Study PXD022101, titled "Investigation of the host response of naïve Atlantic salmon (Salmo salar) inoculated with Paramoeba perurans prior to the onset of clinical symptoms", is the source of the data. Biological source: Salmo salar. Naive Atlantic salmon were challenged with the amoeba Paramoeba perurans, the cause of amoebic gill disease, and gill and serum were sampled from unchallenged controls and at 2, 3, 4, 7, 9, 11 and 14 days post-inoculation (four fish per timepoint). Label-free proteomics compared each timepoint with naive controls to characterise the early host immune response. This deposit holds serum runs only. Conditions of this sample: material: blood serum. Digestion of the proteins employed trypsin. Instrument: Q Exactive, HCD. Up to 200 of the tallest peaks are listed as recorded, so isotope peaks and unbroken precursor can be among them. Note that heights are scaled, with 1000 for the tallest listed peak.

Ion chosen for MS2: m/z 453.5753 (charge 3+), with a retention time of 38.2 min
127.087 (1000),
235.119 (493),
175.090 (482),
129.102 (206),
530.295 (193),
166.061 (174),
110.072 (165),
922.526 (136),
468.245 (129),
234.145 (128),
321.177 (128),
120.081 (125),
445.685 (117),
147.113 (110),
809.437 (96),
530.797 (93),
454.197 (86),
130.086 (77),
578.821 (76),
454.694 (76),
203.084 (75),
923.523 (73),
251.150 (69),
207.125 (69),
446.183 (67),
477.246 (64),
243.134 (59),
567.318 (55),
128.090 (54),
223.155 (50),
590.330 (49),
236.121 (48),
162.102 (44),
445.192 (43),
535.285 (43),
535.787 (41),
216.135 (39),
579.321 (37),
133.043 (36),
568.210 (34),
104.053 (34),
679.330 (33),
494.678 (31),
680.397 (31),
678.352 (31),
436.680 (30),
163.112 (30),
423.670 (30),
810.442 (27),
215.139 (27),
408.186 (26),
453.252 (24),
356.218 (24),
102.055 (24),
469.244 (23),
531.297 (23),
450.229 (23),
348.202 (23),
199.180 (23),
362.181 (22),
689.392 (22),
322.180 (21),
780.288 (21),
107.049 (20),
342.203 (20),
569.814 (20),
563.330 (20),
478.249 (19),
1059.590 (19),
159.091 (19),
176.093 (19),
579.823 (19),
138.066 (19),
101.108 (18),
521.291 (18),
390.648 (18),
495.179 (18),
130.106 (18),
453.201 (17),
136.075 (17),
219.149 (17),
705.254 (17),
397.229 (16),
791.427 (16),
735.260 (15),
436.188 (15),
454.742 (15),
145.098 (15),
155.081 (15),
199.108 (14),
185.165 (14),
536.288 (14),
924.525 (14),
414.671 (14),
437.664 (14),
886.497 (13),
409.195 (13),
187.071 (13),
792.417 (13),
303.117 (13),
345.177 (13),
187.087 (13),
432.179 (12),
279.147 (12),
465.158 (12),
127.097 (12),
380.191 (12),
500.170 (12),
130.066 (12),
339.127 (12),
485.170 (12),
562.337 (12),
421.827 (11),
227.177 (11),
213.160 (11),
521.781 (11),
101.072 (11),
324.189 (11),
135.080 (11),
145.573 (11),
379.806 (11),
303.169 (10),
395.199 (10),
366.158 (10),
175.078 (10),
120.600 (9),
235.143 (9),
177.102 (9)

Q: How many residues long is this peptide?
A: The peptide has 12 residues.

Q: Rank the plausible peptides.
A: {"AMPHLEIVFSSK": 0.99}

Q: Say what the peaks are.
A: 147.113 y1, 234.145 y2, 321.177 y3, 468.245 y4, 567.318 y5, 680.397 y6, 809.437 y7, 922.526 y8, 1059.590 y9, 530.295 y9 2+, 578.821 y10 2+, 203.084 b2, 679.330 b6, 129.102 y1-H2O, 130.086 y1-NH3, 216.135 y2-H2O, 303.169 y3-H2O, 450.229 y4-H2O, 791.427 y7-H2O, 521.291 y9-H2O 2+, 521.781 y9-NH3 2+, 569.814 y10-H2O 2+, 175.090 a2, 324.189 int EIV-H2O, 342.203 int EIV, 348.202 int PHL, 356.218 int LEI, 362.181 int HLE-H2O, 366.158 int MPH, 380.191 int HLE, 477.246 int PHLE, 590.330 int PHLEI, 101.108 immonium K, 102.055 immonium E, 104.053 immonium M, 110.072 immonium H, 120.081 immonium F, 130.106 y1-H2O isotope, 176.093 a2 isotope, 322.180 y3 isotope, 469.244 y4 isotope, 478.249 int PHLE isotope, 530.797 y9 2+ isotope, 531.297 y9 2+ 2nd isotope, 579.321 y10 2+ isotope, 579.823 y10 2+ 2nd isotope, 810.442 y7 isotope, 923.523 y8 isotope, 924.525 y8 2nd isotope

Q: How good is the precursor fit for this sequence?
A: Error -1.7 ppm vs. calculated m/z 453.5761.

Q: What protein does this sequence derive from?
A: Phosphatidylcholine-sterol acyltransferase (LOC106573639, A0A1S3MNF3), residues 397 to 408.

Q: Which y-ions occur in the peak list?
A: y1, y2, y3, y4, y5, y6, y7, y8, y9 and y10.

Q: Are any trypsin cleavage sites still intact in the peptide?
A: None present.